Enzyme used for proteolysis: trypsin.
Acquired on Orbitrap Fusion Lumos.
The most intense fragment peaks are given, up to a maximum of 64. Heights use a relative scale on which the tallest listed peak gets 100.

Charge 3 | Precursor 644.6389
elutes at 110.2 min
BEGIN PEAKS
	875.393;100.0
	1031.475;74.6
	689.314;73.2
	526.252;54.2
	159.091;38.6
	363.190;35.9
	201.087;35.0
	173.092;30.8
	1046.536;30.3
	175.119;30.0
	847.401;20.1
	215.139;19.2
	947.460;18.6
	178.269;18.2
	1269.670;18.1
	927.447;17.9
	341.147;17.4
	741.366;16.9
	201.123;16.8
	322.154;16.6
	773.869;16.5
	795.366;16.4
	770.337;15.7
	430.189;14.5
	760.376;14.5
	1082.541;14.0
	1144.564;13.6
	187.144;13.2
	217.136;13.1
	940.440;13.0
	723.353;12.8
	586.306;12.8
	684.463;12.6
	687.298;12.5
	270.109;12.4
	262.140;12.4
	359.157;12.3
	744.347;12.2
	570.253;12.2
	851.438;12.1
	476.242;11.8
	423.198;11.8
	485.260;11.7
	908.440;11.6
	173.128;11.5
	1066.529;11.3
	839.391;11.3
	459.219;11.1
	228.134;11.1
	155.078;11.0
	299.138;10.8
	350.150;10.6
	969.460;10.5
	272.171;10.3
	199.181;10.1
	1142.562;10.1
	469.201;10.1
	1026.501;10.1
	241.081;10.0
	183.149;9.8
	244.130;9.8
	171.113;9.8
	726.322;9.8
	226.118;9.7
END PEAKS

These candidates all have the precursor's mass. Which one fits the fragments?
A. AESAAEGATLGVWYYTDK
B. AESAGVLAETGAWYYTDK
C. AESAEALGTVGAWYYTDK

Pick A, AESAAEGATLGVWYYTDK.

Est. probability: 0.99
Interpreted peaks: 262.140 y2+ | 363.190 y3+ | 526.252 y4+ | 689.314 y5+ | 875.393 y6+ | 1031.475 y8+ | 1144.564 y9+ | 201.087 b2+ | 359.157 b4+ | 430.189 b5+ | 687.298 b8+ | 244.130 y2-H2O+ | 270.109 b3-H2O+ | 341.147 b4-H2O+ | 770.337 b9-H2O+ | 940.440 b11-H2O+ | 173.092 a2+ | 171.113 internal LG | 187.144 internal TL-CO | 215.139 internal TL | 322.154 internal WY-CO | 350.150 internal WY | 159.091 immonium W